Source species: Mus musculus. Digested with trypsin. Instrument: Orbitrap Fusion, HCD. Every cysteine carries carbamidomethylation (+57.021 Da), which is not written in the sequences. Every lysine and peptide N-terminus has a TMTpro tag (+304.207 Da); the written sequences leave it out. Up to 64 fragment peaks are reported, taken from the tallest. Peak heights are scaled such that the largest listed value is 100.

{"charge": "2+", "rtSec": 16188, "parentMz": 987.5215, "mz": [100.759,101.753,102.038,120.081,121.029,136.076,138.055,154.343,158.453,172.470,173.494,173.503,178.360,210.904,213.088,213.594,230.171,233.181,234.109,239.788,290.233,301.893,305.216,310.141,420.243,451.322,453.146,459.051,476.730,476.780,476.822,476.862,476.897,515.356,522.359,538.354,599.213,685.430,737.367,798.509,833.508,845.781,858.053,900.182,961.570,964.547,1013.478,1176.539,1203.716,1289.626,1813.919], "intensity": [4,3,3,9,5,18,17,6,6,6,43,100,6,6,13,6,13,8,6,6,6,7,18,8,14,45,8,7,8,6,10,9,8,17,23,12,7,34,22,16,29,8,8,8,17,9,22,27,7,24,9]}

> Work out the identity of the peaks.
451.322 is y1 +K | 538.354 is y2 +S | 685.430 is y3 +F | 798.509 is y4 +L | 961.570 is y5 +Y | 420.243 is b1 +D | 737.367 is b4 +TSE | 1013.478 is b6 +FE | 1176.539 is b7 +Y | 1289.626 is b8 +L | 120.081 is F immonium | 136.076 is Y immonium | 305.216 is tag ion

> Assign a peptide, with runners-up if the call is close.
DTSEFEYLFSK (confidence 0.99)

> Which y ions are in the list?
y1, y2, y3, y4 and y5.

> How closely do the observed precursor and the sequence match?
m/z (calc) = 987.5212; error = +0.3 ppm.

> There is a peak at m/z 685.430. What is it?
For m/z 685.430, the assignment is y3: the last 3 residues (FSK), charge 1+.